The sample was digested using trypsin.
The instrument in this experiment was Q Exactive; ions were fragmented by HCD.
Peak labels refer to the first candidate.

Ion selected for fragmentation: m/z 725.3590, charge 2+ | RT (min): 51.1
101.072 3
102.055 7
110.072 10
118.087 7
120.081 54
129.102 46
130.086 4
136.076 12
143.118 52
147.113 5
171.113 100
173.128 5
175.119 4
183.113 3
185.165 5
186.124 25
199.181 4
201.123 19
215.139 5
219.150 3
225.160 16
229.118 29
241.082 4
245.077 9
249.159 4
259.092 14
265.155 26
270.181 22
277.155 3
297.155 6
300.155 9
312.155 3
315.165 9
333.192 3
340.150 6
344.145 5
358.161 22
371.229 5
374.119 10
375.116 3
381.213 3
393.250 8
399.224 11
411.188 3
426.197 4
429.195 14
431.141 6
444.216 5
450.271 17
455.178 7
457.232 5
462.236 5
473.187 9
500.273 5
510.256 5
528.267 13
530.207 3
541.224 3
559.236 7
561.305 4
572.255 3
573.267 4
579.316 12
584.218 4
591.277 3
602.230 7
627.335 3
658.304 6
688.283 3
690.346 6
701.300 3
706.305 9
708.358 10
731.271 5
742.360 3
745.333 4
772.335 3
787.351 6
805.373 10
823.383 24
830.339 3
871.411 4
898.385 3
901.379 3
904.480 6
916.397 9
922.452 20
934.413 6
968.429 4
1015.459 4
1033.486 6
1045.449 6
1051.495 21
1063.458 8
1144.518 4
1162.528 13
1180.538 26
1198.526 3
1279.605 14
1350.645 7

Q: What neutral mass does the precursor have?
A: With 1.00728 as the proton mass, (m/z − 1.00728) × 2 = 1448.703 Da.

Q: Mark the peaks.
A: 171.113 -> b2 | 120.081 -> imm F | 143.118 -> a2 | 229.118 -> internal VE | 1180.538 -> y10 | 265.155 -> y2 | 186.124 -> internal GK | 823.383 -> y7 | 270.181 -> b3 | 358.161 -> internal VEE | 1051.495 -> y9 | 922.452 -> y8 | 201.123 -> internal VE-CO | 450.271 -> y4 | 429.195 -> internal AVEE | 259.092 -> internal EE | 1279.605 -> y11 | 1162.528 -> y10-H2O | 528.267 -> b5 | 579.316 -> y5 | 399.224 -> b4 | 805.373 -> y7-H2O | 374.119 -> internal DEE | 708.358 -> y6 | 245.077 -> internal DE | 473.187 -> internal EEVD | 300.155 -> internal AVE | 315.165 -> internal EGK | 393.250 -> y3 | 1350.645 -> y12 | 118.087 -> y1 | 102.055 -> imm E | 297.155 -> internal EGK-H2O | 340.150 -> internal VEE-H2O | 431.141 -> internal DEEG | 1033.486 -> y9-H2O | 690.346 -> y6-H2O | 658.304 -> b12-NH3++ | 500.273 -> a5 | 462.236 -> internal EGKF | 371.229 -> a4 | 510.256 -> b5-H2O | 457.232 -> internal VEEV | 344.145 -> internal EVD | 561.305 -> y5-H2O | 871.411 -> b8 | 241.082 -> internal EE-H2O | 742.360 -> b7 | 627.335 -> b6 | 333.192 -> internal GKF | 381.213 -> b4-H2O

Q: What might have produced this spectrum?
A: VAVEEVDEEGKFV
ID confidence: very high

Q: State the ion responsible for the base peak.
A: The m/z 171.113 peak is b2, meaning the first 2 residues (VA), charge 1+.

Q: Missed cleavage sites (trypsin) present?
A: 1 found, after K11.

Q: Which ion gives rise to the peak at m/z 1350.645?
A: m/z 1350.645 is identified as y12, representing the last 12 residues (AVEEVDEEGKFV), charge 1+.

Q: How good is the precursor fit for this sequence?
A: Against the calculated m/z of 725.3590, the error is 0.0 ppm.